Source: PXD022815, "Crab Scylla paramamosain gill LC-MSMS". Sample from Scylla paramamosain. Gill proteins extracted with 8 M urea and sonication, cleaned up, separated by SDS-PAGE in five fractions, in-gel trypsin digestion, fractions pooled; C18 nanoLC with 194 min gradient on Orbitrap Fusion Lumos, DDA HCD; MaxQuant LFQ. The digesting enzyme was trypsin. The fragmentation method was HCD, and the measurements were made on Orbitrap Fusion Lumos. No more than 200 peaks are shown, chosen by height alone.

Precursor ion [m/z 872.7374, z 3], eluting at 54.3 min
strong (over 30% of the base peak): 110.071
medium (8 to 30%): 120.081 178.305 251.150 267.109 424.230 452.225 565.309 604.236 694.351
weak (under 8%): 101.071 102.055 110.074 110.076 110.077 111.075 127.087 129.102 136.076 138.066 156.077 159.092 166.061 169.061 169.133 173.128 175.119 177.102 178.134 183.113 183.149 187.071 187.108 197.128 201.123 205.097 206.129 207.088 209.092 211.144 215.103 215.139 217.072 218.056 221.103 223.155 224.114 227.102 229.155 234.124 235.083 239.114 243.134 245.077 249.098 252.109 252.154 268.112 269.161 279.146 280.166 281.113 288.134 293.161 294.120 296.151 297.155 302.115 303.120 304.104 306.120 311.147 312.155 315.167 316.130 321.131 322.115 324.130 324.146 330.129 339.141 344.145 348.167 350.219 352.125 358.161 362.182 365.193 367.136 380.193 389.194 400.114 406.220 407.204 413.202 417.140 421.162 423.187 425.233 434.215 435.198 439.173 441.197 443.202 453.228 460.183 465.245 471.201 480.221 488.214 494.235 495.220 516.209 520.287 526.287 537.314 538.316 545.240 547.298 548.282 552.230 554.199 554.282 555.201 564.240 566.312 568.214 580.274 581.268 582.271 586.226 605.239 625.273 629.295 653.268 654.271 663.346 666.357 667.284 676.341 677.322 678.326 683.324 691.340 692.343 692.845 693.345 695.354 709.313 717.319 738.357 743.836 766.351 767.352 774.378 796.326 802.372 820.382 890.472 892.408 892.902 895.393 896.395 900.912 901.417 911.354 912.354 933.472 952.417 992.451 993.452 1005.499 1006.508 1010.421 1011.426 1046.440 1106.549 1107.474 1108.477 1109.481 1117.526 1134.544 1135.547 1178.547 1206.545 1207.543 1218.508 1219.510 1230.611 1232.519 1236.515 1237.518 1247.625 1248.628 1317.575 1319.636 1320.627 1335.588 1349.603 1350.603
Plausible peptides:
* LSNHLEPVDELHWDDVIHEGFD, 0.90
Modified residues: none
Molecular formula: C117H166N30O39
Monoisotopic mass: 2615.1928 Da
Backbone bonds with an ion: 15 of 21
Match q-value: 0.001
Specificity: one end was not made by the enzyme
Marked peaks: 281.113 y2, 604.236 y5, 717.319 y6, 1046.440 y9, 1232.519 y10, 201.123 b2, 315.167 b3, 452.225 b4, 565.309 b5, 694.351 b6, 890.472 b8, 1005.499 b9, 1134.544 b10, 1247.625 b11, 692.845 b12++, 900.912 b15++, 586.226 y5-H2O, 183.113 b2-H2O, 434.215 b4-H2O, 435.198 b4-NH3, 547.298 b5-H2O, 548.282 b5-NH3, 676.341 b6-H2O, 677.322 b6-NH3, 774.378 b7-NH3, 1117.526 b10-NH3, 1230.611 b11-NH3, 173.128 a2, 424.230 a4, 537.314 a5, 666.357 a6, 1106.549 a10, 306.120 internal-HEG-H2O, 312.155 internal-PVD, 321.131 internal-SNH-H2O, 324.130 internal-HEG, 330.129 internal-DDV, 339.141 internal-SNH, 344.145 internal-VDE, 350.219 internal-VIH, 358.161 internal-DEL, 362.182 internal-HLE-H2O, 365.193 internal-NHL, 380.193 internal-HLE, 417.140 internal-WDD, 439.173 internal-HWD, 441.197 internal-EPVD, 465.245 internal-DVIH, 471.201 internal-HEGF, 494.235 internal-NHLE, 495.220 internal-DELH, 516.209 internal-WDDV, 554.199 internal-HWDD, 554.282 internal-PVDEL, 691.340 internal-PVDELH, 102.055 immonium E, 110.071 immonium H, 120.081 immonium F, 159.092 immonium W, 425.233 a4 M+1, 453.228 b4 M+1, 538.316 a5 M+1, 555.201 internal-HWDD M+1, 566.312 b5 M+1, 605.239 y5 M+1, 678.326 b6-NH3 M+1, 692.343 internal-PVDELH M+1, 693.345 b12++ M+1, 695.354 b6 M+1, 901.417 b15++ M+1, 1006.508 b9 M+1, 1135.547 b10 M+1, 1248.628 b11 M+1